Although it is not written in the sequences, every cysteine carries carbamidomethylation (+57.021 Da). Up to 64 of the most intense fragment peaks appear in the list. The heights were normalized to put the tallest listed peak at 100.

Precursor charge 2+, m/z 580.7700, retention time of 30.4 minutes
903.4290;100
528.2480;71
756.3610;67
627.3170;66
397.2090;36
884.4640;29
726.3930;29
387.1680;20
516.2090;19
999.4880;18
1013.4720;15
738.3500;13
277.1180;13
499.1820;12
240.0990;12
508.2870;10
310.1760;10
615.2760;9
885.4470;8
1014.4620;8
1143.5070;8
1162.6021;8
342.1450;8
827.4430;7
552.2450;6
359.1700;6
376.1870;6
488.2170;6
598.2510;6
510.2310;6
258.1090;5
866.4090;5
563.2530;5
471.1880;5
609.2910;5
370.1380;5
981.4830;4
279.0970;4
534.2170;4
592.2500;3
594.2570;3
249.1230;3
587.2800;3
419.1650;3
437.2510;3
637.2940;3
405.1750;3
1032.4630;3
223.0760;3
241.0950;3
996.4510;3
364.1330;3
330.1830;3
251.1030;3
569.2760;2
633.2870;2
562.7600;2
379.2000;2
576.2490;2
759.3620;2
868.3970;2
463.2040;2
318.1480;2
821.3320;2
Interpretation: EQFEVMSYK (confidence 0.99)
Error: +3.0 ppm; Explained intensity: 66%; Bonds covered: 6 of 8; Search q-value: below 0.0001; From protein: Small ribosomal subunit protein uS10 (rpsJ, A5FMY2); Precursor neutral mass: 1159.525 Da; Order not shown by the fragments: E1-Q2, Y8-K9
Peak annotations: 240.0990: b2-H2O | 249.1230: int(FE-CO) | 251.1030: int(SY) | 258.1090: b2 | 277.1180: int(FE) | 310.1760: y2 | 318.1480: int(VMS) | 376.1870: int(FEV) | 379.2000: y3-H2O | 387.1680: b3-H2O | 397.2090: y3 | 405.1750: b3 | 516.2090: b4-H2O | 528.2480: y4 | 534.2170: b4 | 615.2760: b5-H2O | 627.3170: y5 | 633.2870: b5 | 738.3500: y6-H2O | 756.3610: y6 | 903.4290: y7 | 1013.4720: y8-H2O | 1014.4620: y8-NH3

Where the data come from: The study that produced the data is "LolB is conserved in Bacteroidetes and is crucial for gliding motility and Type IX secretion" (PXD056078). This one is from Flavobacterium johnsoniae. The proteins had been digested by trypsin. Instrument: timsTOF Pro.